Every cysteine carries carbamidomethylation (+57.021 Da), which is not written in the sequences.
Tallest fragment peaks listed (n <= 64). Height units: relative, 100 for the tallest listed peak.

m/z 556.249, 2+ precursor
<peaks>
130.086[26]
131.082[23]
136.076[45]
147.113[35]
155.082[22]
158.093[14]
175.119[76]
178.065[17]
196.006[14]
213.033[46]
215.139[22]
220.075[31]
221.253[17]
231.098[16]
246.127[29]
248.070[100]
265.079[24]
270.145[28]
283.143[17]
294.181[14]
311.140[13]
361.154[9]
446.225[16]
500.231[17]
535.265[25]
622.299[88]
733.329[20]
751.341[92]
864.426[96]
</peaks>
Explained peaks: y1+ at 175.119; y4+ at 535.265; y5+ at 622.299; y6+ at 751.341; y7+ at 864.426; b2+ at 248.070; b3+ at 361.154; y1-NH3+ at 158.093; y6-H2O+ at 733.329; a2+ at 220.075
Peptide call: SCLESSCLR (confidence 0.99)
Molecular formula: C42H74N14O17S2
Calculated mass: 1110.4798 Da
Explained intensity: 55%
Bonds covered: 5 of 8
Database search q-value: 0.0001
Precursor neutral mass: 1110.483 Da

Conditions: This sample is of Equus caballus origin. The sample: material: synovial fluid; health: healthy; collection: post mortem, abattoir; extract: ProteoMiner low-abundance protein enrichment, on-bead tryptic digest. Proteins were digested with trypsin. Instrument of acquisition: Q Exactive.